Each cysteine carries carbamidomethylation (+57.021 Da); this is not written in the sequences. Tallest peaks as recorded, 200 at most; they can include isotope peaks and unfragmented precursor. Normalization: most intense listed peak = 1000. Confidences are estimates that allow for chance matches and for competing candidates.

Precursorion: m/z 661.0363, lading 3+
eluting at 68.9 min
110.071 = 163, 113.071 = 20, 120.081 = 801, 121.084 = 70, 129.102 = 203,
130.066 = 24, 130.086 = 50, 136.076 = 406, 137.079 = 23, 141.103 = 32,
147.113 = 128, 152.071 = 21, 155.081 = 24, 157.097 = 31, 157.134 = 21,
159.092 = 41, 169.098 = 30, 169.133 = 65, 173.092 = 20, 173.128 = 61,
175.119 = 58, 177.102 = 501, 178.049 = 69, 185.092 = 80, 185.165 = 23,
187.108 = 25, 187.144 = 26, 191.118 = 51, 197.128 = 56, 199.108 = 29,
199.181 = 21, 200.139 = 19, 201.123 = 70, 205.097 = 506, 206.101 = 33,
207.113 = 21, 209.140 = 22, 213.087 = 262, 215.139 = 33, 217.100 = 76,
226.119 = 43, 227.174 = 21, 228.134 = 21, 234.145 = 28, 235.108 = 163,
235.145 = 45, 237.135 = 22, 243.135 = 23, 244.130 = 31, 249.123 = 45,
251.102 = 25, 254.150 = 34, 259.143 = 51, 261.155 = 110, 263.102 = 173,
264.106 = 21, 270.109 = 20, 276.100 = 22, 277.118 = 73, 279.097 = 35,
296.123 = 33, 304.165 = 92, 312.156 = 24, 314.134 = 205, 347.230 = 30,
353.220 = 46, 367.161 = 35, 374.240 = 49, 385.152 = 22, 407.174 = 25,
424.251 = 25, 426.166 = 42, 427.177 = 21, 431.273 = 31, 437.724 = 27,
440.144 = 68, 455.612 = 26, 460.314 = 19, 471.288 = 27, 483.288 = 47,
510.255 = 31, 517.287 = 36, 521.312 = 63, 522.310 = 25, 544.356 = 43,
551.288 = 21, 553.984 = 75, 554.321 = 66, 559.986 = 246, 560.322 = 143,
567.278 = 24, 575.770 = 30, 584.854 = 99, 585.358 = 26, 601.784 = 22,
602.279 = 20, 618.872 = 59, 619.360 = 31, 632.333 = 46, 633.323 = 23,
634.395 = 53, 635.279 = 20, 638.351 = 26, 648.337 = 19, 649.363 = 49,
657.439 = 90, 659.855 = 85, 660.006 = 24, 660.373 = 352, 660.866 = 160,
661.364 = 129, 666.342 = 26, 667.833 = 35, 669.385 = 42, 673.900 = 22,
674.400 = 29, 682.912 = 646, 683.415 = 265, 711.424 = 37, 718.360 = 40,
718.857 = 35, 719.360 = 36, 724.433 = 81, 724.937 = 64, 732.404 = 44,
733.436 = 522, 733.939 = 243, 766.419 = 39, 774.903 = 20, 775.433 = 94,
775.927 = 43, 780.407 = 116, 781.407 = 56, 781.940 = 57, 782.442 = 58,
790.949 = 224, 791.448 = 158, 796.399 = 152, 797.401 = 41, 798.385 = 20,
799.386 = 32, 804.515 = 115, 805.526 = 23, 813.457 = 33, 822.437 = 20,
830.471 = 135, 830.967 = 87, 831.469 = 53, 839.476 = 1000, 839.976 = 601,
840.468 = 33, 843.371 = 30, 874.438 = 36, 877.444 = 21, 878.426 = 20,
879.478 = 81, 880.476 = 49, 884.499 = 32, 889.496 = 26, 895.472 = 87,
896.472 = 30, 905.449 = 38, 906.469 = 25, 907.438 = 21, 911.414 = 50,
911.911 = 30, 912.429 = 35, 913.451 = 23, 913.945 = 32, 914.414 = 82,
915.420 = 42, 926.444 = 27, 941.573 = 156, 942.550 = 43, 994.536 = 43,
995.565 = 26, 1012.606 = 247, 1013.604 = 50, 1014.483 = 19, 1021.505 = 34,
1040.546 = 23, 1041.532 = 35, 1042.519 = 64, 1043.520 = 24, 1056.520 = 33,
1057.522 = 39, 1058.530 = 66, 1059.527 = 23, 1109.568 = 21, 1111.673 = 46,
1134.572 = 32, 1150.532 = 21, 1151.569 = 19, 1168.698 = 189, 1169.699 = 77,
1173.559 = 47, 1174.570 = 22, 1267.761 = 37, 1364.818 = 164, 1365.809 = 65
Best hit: GFVPDTPVGVAHFLLQRK
Confidence: 99%
Modified residues: none; Chemical formula: C93H145N25O23; Share of listed intensity explained: 59%; Measured neutral mass: 1980.087 Da
Annotated peaks:
110.07: Imm-H
120.08: Imm-F
121.08: Imm-F iso1
129.10: y1-H2O
130.09: y1-NH3
147.11: y1
157.10: internal-VG
169.13: internal-VP-CO
177.10: a2
185.09: internal-PD-CO
197.13: internal-VP
199.11: internal-TP
199.18: internal-LL-CO
205.10: b2
206.10: b2 iso1
213.09: internal-PD
227.17: internal-LL
228.13: internal-GVA
254.15: internal-PVG
296.12: internal-PDT-H2O
304.17: b3
312.16: internal-VPD
314.13: internal-PDT
353.22: internal-PVGV
431.27: y3
471.29: y7^2
510.26: internal-PDTPV
544.36: y4
559.99: y15^3
560.32: y15^3 iso1
567.28: internal-PDTPVG
584.85: y10^2
585.36: y10^2 iso1
657.44: y5
674.40: y12-NH3^2
682.91: y12^2
683.42: y12^2 iso1
724.43: y13-H2O^2
724.94: y13-H2O^2 iso1
733.44: y13^2
733.94: y13^2 iso1
781.94: y14-H2O^2
782.44: y14-H2O^2 iso1
790.95: y14^2
791.45: y14^2 iso1
804.52: y6
830.47: y15-H2O^2
830.97: y15-H2O^2 iso1
831.47: y15-H2O^2 iso2
839.48: y15^2
839.98: y15^2 iso1
941.57: y7
1012.61: y8
1013.60: y8 iso1
1040.55: b11
1111.67: y9
1168.70: y10
1169.70: y10 iso1
1267.76: y11
1364.82: y12
Probable co-eluting peptide: FDYVM[Oxidation]QFLNK, charge 2, m/z 660.82; its peaks: y2 261.16, b2 263.10, y3 374.24, b3 426.17, y4 521.31, y5 649.36, y6 796.40, y7 895.47, y8 1058.53, y9 1173.56

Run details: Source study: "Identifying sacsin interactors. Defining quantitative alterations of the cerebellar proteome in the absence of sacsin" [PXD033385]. Species in the dataset: Homo sapiens and Mus musculus. Experimental condition: strain: C57BL/6; material: cerebellum; genotype: Sacs knockout; extract: whole tissue lysate (8 M urea); method: Orbitrap Exploris 480. The digestion used trypsin. Fragmentation was done with HCD.